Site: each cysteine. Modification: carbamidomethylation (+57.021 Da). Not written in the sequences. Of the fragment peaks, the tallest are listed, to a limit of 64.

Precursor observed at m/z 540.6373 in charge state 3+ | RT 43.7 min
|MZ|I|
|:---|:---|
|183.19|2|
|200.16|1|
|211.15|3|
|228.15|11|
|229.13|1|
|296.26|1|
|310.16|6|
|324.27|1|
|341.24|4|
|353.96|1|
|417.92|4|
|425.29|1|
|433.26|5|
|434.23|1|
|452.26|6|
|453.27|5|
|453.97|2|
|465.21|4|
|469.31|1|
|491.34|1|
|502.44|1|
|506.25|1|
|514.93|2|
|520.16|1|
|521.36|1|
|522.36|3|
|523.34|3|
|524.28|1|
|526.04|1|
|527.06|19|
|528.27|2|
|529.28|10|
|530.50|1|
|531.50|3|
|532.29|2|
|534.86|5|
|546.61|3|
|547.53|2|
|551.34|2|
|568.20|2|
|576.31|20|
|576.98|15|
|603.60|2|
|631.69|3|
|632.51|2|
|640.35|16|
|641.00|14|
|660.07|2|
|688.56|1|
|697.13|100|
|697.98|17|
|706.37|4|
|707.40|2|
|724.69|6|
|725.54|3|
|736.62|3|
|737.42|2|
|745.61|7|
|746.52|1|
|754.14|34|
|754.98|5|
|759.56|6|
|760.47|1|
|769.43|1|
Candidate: LNLQVFAKCLAQSK, probability 99%
Mods: only the fixed ones; Calculated mass: 1618.8865 Da; Backbone bonds with an ion: 8 of 13; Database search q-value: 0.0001
Annotated peaks: 433.26 [y4], 706.37 [y6], 417.92 [y7^2], 527.06 [y9^2], 576.31 [y10^2], 640.35 [y11^2], 697.13 [y12^2], 754.14 [y13^2], 228.15 [b2], 341.24 [b3], 211.15 [b2-17], 452.26 [b4-17], 551.34 [b5-17], 434.23 [y4 13C], 707.40 [y6 13C]

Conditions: The sample: run type: standard; material: synthetic tryptic peptide pool. Run on Orbitrap Fusion ETD, fragmented with CID. MS2 resolution: low (0.5 m/z tolerance). The sample consists of synthetic peptides.